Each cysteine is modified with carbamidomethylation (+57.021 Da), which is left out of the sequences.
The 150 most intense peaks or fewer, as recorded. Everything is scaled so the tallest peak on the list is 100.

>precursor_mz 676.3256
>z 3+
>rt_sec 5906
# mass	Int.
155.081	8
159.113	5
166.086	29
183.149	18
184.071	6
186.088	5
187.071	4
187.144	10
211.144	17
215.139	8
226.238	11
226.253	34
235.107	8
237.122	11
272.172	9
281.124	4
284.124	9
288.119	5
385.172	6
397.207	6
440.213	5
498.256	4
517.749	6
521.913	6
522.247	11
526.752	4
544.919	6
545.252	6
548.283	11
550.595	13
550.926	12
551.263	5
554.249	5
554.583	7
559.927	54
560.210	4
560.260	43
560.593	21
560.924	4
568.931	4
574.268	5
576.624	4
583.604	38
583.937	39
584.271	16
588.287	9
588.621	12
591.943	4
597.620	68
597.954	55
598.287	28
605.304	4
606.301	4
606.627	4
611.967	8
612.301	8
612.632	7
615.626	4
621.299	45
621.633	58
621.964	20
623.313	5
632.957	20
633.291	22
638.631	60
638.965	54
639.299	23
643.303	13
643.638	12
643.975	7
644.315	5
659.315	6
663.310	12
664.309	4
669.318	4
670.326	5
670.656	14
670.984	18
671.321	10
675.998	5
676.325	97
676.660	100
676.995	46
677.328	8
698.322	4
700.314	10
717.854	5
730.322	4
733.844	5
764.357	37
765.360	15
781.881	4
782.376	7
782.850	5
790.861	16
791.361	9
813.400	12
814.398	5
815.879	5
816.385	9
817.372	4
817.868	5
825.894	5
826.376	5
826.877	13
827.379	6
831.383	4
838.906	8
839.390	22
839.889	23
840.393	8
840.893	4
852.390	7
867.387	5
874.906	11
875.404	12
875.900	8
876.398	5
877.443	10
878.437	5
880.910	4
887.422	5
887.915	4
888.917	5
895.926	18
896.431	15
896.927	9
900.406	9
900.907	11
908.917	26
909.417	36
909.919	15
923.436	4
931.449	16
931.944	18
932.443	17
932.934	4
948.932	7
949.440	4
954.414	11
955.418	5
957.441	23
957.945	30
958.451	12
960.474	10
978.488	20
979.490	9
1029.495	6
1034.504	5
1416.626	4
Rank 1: LPGETLSDFLSHHQNNAF - very likely, 95%
Mods: none
Theoretical neutral mass: 2025.9545 Da
Precursor mass error: +0.3 ppm
Explained intensity: 41%
Bond coverage: 15 of 17
Measured neutral mass: 2025.955 Da
Peptide ends: one end was not made by the enzyme
Order not fixed by the main ion series: G3-E4, S7-D8
Fragment annotation: 166.086 y1, 183.149 a2, 211.144 b2, 237.122 y2, 284.124 int. PGE, 288.119 int. GET, 385.172 int. PGET, 397.207 b4, 498.256 b5, 638.631 y17+++, 638.965 y17+++ 13C, 639.299 y17+++ 13C2, 670.326 parent-H2O+++, 670.656 parent-NH3+++, 676.325 parent+++, 676.660 parent+++ 13C, 676.995 parent+++ 13C2, 677.328 parent+++ 13C3, 717.854 b13++, 730.322 y6, 781.881 b14++, 782.376 b14++ 13C, 813.400 b8, 814.398 b8 13C, 815.879 y14++, 816.385 y14++ 13C, 838.906 b15++, 867.387 y7, 887.422 b16-NH3++, 895.926 b16++, 896.431 b16++ 13C, 896.927 b16++ 13C2, 900.406 y16-NH3++, 900.907 y16-NH3++ 13C, 908.917 y16++, 909.417 y16++ 13C, 909.919 y16++ 13C2, 931.449 b17++, 931.944 b17++ 13C, 932.443 b17++ 13C2, 948.932 y17-NH3++, 949.440 y17-NH3++ 13C, 954.414 y8, 955.418 y8 13C, 957.441 y17++, 957.945 y17++ 13C, 958.451 y17++ 13C2, 960.474 b9, 1416.626 y12

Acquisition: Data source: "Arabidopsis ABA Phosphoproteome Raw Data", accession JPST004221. organism=Arabidopsis thaliana. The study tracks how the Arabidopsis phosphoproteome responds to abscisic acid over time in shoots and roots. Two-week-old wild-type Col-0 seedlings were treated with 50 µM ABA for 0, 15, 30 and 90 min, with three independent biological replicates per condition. Conditions of this sample: strain: Col-0; genotype: wild type; material: shoot; treatment: abscisic acid (ABA); dose: 50 µM; time: 90 min; extract: phosphopeptide enrichment (HAMMOC). The peptides result from digestion with trypsin. Acquisition details: instrument Q Exactive, fragmentation HCD.